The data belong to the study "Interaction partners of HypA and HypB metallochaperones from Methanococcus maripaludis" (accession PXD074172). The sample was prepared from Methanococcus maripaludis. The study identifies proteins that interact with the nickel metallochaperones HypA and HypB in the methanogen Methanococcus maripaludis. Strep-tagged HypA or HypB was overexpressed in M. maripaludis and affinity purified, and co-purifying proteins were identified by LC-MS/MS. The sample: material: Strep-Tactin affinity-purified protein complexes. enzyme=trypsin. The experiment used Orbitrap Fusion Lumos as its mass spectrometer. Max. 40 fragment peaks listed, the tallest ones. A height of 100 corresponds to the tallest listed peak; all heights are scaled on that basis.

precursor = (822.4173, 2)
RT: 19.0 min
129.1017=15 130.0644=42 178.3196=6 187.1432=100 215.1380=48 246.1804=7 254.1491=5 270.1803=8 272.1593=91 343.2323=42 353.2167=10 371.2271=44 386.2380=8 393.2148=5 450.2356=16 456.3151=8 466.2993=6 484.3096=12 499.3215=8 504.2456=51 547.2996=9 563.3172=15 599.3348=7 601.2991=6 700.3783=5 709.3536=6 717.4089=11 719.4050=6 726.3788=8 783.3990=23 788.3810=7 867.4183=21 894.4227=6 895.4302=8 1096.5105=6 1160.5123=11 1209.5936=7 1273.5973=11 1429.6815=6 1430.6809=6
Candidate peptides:
* TLGVIDTW[+31.9898]YLGM[+15.9949]VK 0.90
Chemical formula: C75H118N16O23S; Explained intensity: 71%; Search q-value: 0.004; Neutral mass: 1642.820 Da; Residues whose order the peaks leave open: T1-L2, V13-K14
What each peak is: 246.18 [y2 +VK] | 393.21 [y3 +M[+15.9949]] | 450.24 [y4 +G] | 563.32 [y5 +L] | 726.38 [y6 +Y] | 1160.51 [y9 +DTW[+31.9898]] | 1273.60 [y10 +I] | 1429.68 [y12 +GV] | 215.14 [b2 +TL] | 272.16 [b3 +G] | 371.23 [b4 +V] | 484.31 [b5 +I] | 599.33 [b6 +D] | 700.38 [b7 +T] | 129.10 [y1-H2O] | 386.24 [y4-CH4SO] | 499.32 [y5-CH4SO] | 709.35 [y6-NH3] | 254.15 [b3-H2O] | 353.22 [b4-H2O] | 466.30 [b5-H2O] | 187.14 [a2] | 343.23 [a4] | 456.32 [a5] | 270.18 [int. LGV] | 1430.68 [y12 iso1]